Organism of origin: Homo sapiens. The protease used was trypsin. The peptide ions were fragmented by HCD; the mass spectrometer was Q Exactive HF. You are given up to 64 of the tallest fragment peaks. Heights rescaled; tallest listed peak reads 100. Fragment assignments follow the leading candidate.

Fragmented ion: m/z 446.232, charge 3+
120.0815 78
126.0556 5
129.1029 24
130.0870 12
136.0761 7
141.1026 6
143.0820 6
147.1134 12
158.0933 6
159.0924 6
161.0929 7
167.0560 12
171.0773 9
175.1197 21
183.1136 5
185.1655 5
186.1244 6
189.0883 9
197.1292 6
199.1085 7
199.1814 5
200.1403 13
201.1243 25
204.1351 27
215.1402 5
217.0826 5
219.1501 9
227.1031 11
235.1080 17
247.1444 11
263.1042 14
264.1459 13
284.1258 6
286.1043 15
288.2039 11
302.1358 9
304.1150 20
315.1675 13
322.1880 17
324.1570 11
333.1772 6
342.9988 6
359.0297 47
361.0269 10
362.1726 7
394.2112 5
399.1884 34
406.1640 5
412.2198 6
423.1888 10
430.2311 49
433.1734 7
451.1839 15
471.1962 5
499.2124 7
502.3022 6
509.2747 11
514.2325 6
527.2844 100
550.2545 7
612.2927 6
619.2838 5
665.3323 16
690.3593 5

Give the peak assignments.
y1+ +K at 147.1134, y2+ +G at 204.1351, y3+ +E at 333.1772, y4+ +P at 430.2311, y5+ +P at 527.2844, y5++ at 264.1459, b2+ +ST at 189.0883, b3+ +D at 304.1150, b4+ +F at 451.1839, b5+ +V at 550.2545, y1-H2O+ at 129.1029, y1-NH3+ at 130.0870, y2-H2O+ at 186.1244, y3-H2O+ at 315.1675, y4-H2O+ at 412.2198, y5-H2O+ at 509.2747, b2-H2O+ at 171.0773, b3-H2O+ at 286.1043, b4-H2O+ at 433.1734, a2+ at 161.0929, a4+ at 423.1888, PE-CO internal at 199.1085, TD internal at 217.0826, FV-CO internal at 219.1501, PE internal at 227.1031, DF-CO internal at 235.1080, FV internal at 247.1444, DF internal at 263.1042, PEG internal at 284.1258, PPE internal at 324.1570, DFV internal at 362.1726, FVF internal at 394.2112, imm(F) at 120.0815

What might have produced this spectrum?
{"STDFVFIPPEGK": 0.99}

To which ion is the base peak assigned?
What appears at m/z 527.2844 is y5+, namely the last 5 residues (PPEGK), charge 1+.

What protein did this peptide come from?
Telomere-associated protein RIF1 (RIF1, Q5UIP0), residues 1046 to 1057.

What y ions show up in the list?
y1, y2, y3, y4 and y5.

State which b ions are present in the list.
b2, b3, b4 and b5.